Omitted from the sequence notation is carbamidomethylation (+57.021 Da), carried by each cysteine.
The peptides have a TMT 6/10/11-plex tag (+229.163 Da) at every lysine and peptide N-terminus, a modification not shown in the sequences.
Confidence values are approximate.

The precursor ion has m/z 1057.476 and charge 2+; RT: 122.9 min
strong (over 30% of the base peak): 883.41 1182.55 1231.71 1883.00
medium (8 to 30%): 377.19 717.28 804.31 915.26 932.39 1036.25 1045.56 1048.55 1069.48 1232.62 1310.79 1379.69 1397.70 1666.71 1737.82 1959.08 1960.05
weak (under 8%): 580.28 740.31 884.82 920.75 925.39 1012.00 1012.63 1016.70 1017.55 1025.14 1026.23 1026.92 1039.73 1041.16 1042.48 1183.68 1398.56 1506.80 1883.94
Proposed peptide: FACCDWIQSPSWDGR
Confidence in the match: very high
Modifications: only the fixed ones; Theoretical neutral mass: 2112.9349 Da; Matched intensity: 79%; Source protein: Narbonolide/10-deoxymethynolide synthase PikA1 (PAPYR_8948, A0ABQ8U9J5); Location: 7398-7412; Species: Paratrimastix pyriformis; Precursor neutral mass: 2112.937 Da; Termini: one end was not made by the enzyme
Annotation: 377.19 is b1+, 580.28 is a3+, 717.28 is y6+, 740.31 is a4+, 804.31 is y7+, 883.41 is b5+, 932.39 is y8+, 1045.56 is y9+, 1048.55 is p-H2O++, 1069.48 is b6+, 1182.55 is b7+, 1183.68 is b7+ M+1, 1231.71 is y10+, 1232.62 is y10+ M+1, 1310.79 is b8+, 1379.69 is b9-H2O+, 1397.70 is b9+, 1398.56 is b9+ M+1, 1506.80 is y12+, 1666.71 is y13+, 1737.82 is y14+, 1883.00 is b13+, 1883.94 is b13+ M+1

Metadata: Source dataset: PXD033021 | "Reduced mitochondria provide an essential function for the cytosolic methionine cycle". This one is from Paratrimastix pyriformis. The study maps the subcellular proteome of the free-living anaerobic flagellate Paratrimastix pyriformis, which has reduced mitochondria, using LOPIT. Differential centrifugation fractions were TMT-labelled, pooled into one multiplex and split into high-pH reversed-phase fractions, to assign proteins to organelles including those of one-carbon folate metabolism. Conditions of this sample: material: cells; tmt channels: differential centrifugation subcellular fractions (LOPIT). The enzyme used for digestion was trypsin. Recorded with CID fragmentation (instrument: Orbitrap Fusion). The fragment scans are low resolution (about ±0.5 m/z).